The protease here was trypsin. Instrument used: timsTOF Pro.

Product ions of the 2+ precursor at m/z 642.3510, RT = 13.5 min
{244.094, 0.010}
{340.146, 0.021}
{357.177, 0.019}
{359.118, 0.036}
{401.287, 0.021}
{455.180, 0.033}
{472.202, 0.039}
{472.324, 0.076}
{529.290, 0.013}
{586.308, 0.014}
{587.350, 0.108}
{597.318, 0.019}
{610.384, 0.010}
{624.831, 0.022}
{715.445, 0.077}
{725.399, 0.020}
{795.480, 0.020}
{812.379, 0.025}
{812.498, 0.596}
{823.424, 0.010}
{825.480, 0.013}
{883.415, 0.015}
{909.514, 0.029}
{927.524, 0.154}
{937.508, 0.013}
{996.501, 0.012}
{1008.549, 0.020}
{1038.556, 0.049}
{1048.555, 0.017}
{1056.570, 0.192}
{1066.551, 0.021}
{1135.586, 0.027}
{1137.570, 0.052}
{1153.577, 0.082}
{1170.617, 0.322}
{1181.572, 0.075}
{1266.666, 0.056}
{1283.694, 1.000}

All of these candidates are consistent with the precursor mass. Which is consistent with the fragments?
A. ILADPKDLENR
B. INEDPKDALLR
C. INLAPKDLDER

Option B: INEDPKDALLR. Matched b and y ion counts: 1 for A, 13 for B and 2 for C.

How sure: 99%
Peak annotations: 1283.694 = p, 812.498 = y7, 1170.617 = y10, 1056.570 = y9, 927.524 = y8, 587.350 = y5, 1153.577 = y10-NH3, 715.445 = y6, 472.324 = y4, 1038.556 = y9-H2O, 472.202 = b4, 359.118 = int NED, 455.180 = b4-NH3, 909.514 = y8-H2O, 812.379 = b7, 401.287 = y3, 340.146 = b3-NH3, 357.177 = b3, 883.415 = b8, 996.501 = b9, 244.094 = int NE